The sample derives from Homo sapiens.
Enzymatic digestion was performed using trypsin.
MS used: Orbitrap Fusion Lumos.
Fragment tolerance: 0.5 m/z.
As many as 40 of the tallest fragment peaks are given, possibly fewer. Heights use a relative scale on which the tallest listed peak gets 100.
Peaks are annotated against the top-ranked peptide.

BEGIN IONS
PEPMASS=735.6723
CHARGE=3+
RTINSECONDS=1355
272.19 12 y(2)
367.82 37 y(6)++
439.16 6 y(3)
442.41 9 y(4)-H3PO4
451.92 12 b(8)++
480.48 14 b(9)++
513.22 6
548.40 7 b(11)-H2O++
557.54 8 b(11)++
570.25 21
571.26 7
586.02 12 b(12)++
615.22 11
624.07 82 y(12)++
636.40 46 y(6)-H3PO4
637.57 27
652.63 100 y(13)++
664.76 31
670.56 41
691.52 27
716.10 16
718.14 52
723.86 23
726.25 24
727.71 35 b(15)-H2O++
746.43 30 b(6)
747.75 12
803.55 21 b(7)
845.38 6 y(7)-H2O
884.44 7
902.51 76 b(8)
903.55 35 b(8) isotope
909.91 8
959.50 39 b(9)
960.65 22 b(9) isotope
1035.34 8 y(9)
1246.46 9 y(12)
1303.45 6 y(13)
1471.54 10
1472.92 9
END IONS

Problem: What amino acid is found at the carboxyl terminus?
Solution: Residue: arginine (R).

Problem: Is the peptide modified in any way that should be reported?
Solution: The answer is yes: a TMT 6/10/11-plex tag on the N-terminus and phosphorylation on S19.

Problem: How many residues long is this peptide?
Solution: 21 residues long.

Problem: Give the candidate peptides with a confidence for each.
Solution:
1) [TMT6plex]-SSEGGVGVGPGGGDEPPTS[Phospho]PR, probability 95%